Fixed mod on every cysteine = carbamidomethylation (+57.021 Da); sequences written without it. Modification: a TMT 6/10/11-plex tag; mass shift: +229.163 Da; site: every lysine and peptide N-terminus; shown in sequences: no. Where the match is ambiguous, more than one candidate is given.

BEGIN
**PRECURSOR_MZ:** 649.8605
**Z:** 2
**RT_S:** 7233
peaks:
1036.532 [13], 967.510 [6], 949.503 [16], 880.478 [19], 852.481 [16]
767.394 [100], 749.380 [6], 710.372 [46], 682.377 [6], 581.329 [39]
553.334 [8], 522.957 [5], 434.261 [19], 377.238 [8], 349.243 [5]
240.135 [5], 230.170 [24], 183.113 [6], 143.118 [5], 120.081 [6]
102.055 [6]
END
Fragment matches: 377.238 = b1, 434.261 = b2, 581.329 = b3, 710.372 = b4, 767.394 = b5, 880.478 = b6, 967.510 = b7, 749.380 = b5-H2O, 949.503 = b7-H2O, 1036.532 = b8-H2O, 349.243 = a1, 553.334 = a3, 682.377 = a4, 852.481 = a6, 102.055 = immonium E, 120.081 = immonium F, 230.170 = cleaved tag
Match: FGFEGISSIL - very strong, 99%
Modified residues: only the fixed ones; Formula: C59[13C]4H96N11[15N]O17; Precursor mass error: -4.3 ppm; Explained intensity: 94%; Protein match: Sterol 26-hydroxylase, mitochondrial (cyp27a2, A0AC58JTG1); Protein positions: 259-268; Specificity: one end was not made by the enzyme

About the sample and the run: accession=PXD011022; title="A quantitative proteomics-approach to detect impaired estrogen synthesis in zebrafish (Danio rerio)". The sample comes from Danio rerio. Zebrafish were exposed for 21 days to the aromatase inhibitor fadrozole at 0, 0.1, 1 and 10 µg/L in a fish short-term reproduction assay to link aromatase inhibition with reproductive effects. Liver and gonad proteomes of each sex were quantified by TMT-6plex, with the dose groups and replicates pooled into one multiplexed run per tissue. The sample: material: liver; time: 21 days exposure. Protease for the digest: trypsin. The instrument used was Q Exactive.